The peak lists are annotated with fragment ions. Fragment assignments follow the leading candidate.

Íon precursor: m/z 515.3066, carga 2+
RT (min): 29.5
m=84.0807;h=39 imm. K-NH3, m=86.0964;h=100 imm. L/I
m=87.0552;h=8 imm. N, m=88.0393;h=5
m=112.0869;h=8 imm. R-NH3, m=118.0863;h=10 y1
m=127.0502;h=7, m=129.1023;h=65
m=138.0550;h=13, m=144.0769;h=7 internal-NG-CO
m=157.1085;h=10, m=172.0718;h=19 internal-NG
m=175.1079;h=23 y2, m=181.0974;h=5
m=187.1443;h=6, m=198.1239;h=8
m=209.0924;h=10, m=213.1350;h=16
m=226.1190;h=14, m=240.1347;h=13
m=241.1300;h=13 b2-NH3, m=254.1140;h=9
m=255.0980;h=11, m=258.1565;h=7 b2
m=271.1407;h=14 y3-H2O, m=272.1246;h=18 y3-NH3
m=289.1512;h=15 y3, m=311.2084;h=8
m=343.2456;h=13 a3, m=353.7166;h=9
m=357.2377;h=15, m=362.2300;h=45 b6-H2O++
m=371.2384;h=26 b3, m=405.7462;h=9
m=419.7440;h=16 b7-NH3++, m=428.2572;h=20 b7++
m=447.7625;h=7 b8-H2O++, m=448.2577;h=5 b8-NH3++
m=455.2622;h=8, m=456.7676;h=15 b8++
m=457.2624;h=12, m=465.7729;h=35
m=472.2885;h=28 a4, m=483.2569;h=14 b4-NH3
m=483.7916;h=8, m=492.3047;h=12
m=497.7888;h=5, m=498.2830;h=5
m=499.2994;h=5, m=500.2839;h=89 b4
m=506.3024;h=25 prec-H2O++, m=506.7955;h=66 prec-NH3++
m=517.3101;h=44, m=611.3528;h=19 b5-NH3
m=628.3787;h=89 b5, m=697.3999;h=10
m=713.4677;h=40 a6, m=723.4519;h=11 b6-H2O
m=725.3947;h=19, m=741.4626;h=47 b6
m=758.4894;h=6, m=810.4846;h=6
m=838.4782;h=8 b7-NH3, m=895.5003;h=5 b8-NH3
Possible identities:
- RTIEKINGV: 99%
Molecular formula: C44H80N14O14; Mass error: +0.8 ppm; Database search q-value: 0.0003; Taxon: Homo sapiens; Order taken from the database: R1-T2

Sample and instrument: Organism of origin: Homo sapiens. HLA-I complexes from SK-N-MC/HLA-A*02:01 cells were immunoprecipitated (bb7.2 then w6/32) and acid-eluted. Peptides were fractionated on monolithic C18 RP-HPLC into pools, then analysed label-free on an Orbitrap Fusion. Recorded for this sample: run type: fraction series; strain: SK-N-MC expressing HLA-A*02:01; material: cells; health: Ewing sarcoma; treatment: interferon gamma; dose: 100 IU/mL; time: 24 h; extract: HLA class I peptides (bb7.2 immunoprecipitation); fraction: 3. A protease was not used on the sample before the peptides were measured. Measured on Orbitrap Fusion (HCD).